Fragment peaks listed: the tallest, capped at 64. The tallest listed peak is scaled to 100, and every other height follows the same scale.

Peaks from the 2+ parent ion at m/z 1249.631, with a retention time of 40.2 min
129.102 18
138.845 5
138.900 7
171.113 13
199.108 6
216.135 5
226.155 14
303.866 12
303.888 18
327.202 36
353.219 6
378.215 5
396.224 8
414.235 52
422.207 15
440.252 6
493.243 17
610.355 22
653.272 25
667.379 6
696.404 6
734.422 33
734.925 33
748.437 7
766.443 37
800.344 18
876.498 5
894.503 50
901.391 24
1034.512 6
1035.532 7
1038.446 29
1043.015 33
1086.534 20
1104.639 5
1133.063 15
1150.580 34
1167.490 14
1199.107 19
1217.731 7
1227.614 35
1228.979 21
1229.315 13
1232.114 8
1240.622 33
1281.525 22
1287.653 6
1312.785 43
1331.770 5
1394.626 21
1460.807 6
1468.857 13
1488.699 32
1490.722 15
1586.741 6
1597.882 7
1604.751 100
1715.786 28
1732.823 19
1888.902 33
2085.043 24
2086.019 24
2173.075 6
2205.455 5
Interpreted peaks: {"y4": 422.207, "y5 +A": 493.243, "y6 +C(cam)": 653.272, "y7 +F": 800.344, "y8 +T": 901.391, "y9 +H": 1038.446, "y10 +E": 1167.490, "y11 +N": 1281.525, "y12 +L": 1394.626, "y14 +PI": 1604.751, "y15 +Q": 1732.823, "y17 +GV": 1888.902, "y19 +PV": 2085.043, "y19^2": 1043.015, "y20^2 +S": 1086.534, "y21^2 +K": 1150.580, "y22^2 +P": 1199.107, "b2 +TP": 199.108, "b3 +K": 327.202, "b4 +S": 414.235, "b6 +PV": 610.355, "b7 +G": 667.379, "b8 +V": 766.443, "b9 +Q": 894.503, "b11 +PI": 1104.639, "b12 +L": 1217.731, "b13 +N": 1331.770, "b14 +E": 1460.807, "b15 +H": 1597.882, "b21^2": 1133.063, "y1-18": 129.102, "y2-18": 216.135, "y14-18": 1586.741, "y15-17": 1715.786, "y19-17^2": 1034.512, "b4-18": 396.224, "b8-18": 748.437, "b9-18": 876.498, "a2": 171.113, "precursor-18^2": 1240.622, "internal-PK": 226.155, "internal-PVGV": 353.219}
Best candidate: TPKSPVGVQPILNEHTFC(cam)AGMSK
Posterior probability: 99%
Chemical formula: C109H176N30O33S2
Intensity explained: 71%
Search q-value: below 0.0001
From protein: Haptoglobin (HP, P00738)
Position in protein: 323-345
Order taken from the database: P5-V6, P10-I11, G20-M21, S22-K23

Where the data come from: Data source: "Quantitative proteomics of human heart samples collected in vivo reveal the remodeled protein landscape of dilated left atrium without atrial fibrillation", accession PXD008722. Species sampled: Homo sapiens. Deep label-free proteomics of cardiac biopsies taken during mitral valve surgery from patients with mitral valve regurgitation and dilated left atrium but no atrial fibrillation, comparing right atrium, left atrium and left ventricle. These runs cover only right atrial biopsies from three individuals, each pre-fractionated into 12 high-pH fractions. Sample conditions: material: right atrium biopsy; clinical group: mitral valve regurgitation; fraction: 5. Proteins were digested with trypsin. Note that the data were acquired on Q Exactive with HCD fragmentation.